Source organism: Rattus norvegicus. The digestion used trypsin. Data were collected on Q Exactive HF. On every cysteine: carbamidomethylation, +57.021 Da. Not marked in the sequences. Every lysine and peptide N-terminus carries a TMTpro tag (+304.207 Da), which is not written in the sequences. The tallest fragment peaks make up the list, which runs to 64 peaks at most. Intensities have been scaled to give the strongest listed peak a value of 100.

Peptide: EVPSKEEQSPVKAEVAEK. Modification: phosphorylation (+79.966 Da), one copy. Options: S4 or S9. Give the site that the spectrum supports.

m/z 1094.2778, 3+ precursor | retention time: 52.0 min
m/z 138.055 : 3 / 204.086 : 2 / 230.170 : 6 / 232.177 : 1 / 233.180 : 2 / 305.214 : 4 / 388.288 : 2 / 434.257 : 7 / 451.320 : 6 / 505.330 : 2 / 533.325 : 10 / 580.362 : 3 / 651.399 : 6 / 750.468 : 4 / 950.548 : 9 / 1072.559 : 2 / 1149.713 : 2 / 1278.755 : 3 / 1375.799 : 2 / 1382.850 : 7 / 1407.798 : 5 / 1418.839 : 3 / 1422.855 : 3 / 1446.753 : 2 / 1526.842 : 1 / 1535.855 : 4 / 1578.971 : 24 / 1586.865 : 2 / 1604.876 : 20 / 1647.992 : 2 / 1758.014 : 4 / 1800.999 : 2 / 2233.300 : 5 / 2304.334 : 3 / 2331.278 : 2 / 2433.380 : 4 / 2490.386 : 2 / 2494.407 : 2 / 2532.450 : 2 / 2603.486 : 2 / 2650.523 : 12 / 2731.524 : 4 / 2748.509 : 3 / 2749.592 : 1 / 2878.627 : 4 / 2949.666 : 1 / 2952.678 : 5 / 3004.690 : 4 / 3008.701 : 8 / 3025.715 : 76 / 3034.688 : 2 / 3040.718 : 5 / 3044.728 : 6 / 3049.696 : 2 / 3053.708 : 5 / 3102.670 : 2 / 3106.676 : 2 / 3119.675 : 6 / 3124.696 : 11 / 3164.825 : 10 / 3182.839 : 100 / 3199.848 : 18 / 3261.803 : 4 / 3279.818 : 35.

Site: S9. Peptide: EVPSKEEQS[Phospho]PVKAEVAEK. The modification must be on S9, not on S4, to fit b6 at 1278.755, b7 at 1407.798 and b8 at 1535.855.

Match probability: 99%
Fragment matches:
mz,ion
451.320,y1
580.362,y2
651.399,y3
750.468,y4
950.548,y6
1382.850,y7
1578.971,y9
2748.509,y16
434.257,b1
533.325,b2
1149.713,b5
1278.755,b6
1407.798,b7
1535.855,b8
2331.278,b12
1647.992,y10-98
2650.523,y16-98
2749.592,y17-98
1604.876,b9-98
1800.999,b11-98
2233.300,b12-98
2304.334,b13-98
2433.380,b14-98
2532.450,b15-98
2603.486,b16-98
505.330,a2
305.214,intact tag